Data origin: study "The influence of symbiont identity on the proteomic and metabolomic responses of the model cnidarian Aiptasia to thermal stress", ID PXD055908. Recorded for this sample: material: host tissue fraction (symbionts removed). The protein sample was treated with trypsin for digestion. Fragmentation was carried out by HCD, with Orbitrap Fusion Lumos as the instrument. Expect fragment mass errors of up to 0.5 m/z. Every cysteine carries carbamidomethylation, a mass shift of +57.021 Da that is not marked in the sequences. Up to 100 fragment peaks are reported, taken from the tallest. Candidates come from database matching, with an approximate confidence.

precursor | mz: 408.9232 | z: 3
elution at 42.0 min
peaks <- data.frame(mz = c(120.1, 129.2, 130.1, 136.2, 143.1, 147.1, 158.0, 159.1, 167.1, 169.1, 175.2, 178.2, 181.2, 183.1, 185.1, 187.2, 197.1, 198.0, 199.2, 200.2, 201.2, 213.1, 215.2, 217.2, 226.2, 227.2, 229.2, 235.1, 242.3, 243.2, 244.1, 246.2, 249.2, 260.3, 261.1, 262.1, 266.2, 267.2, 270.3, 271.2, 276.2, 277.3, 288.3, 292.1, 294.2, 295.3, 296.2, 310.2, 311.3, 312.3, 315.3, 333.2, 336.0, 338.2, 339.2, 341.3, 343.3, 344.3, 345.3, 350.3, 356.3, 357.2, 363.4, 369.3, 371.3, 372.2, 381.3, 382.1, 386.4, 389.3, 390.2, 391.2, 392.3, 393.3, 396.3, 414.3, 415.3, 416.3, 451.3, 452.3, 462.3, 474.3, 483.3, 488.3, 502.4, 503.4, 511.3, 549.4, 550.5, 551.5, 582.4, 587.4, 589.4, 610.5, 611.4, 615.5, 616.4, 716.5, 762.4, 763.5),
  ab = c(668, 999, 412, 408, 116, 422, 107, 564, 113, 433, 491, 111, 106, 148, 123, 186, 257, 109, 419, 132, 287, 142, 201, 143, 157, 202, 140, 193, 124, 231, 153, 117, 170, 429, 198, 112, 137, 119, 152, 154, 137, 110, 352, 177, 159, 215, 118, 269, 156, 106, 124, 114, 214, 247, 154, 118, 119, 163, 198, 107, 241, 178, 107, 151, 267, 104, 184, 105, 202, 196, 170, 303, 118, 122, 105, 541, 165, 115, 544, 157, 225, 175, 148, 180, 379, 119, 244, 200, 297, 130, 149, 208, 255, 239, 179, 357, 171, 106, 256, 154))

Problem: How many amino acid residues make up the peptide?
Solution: It has 11 residues.

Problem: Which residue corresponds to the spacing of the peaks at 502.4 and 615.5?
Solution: The match is leucine or isoleucine (L/I): gap 113.1, residue mass 113.1.

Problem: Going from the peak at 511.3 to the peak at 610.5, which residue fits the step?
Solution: Observed difference: 99.2. Matching residue: valine (V). Residue mass: 99.1.

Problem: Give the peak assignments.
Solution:
mz,ion
129.2,y1-H2O
147.1,y1
242.3,b2
260.3,y2
371.3,y3-H2O
389.3,y3
396.3,b4-H2O
414.3,b4
415.3,b4 isotope
502.4,y4
503.4,y4 isotope
511.3,b5
610.5,b6
615.5,y5
616.4,y5 isotope

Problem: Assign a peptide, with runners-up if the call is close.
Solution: KIDGPVLLEIK 0.99